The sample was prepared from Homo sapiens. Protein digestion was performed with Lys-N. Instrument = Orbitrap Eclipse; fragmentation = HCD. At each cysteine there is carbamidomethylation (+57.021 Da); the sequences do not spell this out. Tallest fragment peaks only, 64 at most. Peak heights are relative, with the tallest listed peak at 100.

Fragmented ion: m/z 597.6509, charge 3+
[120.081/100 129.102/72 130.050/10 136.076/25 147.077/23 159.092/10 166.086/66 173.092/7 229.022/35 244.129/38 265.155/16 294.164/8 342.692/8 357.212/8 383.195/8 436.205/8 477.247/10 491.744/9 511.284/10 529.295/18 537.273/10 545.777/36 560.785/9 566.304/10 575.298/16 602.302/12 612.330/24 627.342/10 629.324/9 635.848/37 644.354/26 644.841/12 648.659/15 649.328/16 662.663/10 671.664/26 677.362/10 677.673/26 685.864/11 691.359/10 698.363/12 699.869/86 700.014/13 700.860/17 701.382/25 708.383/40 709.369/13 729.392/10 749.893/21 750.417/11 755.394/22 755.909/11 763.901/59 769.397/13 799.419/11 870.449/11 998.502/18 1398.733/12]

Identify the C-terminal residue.
Phenylalanine, i.e. F.

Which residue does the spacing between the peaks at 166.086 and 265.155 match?
The match is valine (V): gap 99.069, residue mass 99.068.

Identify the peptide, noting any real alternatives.
KDATLTALDRGQQQVF
Confidence: 0.99
Lower-ranked matches: none close

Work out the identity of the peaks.
120.08 = imm F, 166.09 = y1, 173.09 = int(AT), 244.13 = b2, 265.16 = y2, 511.28 = b5-18, 529.30 = b5, 537.27 = y9-17^2, 545.78 = y9^2, 612.33 = b6-18, 635.85 = b12^2, 649.33 = y5, 691.36 = b13-17^2, 699.87 = b13^2, 701.38 = b7, 755.39 = b14-17^2, 763.90 = b14^2, 1398.73 = b13

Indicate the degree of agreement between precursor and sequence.
Error in ppm: -0.8 (calculated m/z 597.6514).

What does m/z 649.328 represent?
m/z 649.328: y5, the last 5 residues (QQQVF), charge 1+.

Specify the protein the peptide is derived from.
Trifunctional enzyme subunit alpha, mitochondrial (HADHA, P40939), residues 390 to 405.

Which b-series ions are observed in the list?
b2, b5, b7, b12, b13 and b14.